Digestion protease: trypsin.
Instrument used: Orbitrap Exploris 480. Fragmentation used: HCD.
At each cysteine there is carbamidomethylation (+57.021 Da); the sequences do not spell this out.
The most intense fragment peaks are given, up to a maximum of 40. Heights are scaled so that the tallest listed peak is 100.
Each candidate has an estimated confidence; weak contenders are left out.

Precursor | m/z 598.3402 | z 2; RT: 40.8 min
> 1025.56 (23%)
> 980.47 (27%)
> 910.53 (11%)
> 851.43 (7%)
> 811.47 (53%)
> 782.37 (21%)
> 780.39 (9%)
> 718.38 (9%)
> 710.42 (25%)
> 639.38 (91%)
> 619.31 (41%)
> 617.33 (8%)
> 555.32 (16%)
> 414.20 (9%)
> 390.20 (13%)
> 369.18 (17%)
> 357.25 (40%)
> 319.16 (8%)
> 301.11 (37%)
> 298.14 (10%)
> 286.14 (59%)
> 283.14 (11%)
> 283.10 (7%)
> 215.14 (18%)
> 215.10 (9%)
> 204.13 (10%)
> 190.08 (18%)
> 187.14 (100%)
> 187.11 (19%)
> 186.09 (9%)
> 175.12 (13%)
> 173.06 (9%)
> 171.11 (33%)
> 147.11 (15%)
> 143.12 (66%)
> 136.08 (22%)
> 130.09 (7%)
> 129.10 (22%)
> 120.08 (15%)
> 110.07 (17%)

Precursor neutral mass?
From (m/z − 1.00728) × 2 we get 1194.666 Da.

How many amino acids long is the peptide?
Number of residues: 13.

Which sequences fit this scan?
1. AVDVTAPGGAPLK: 99%

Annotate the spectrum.
639.38 is y7, 143.12 is a2, 286.14 is b3, 811.47 is y9, 357.25 is y3, 171.11 is b2, 710.42 is y8, 1025.56 is y11, 129.10 is y1-H2O, 187.11 is int. VD-CO, 147.11 is y1, 910.53 is y10, 283.14 is int. APGG, 186.09 is int. GGA, 215.10 is int. VD, 130.09 is y1-NH3
Further peaks fit a co-eluting peptide: TIEAYNIADGK, charge 2, m/z 597.81; its peaks: 204.13 is y2, 215.14 is b2, 319.16 is y3, 390.20 is y4, 617.33 is y6, 780.39 is y7, 851.43 is y8, 980.47 is y9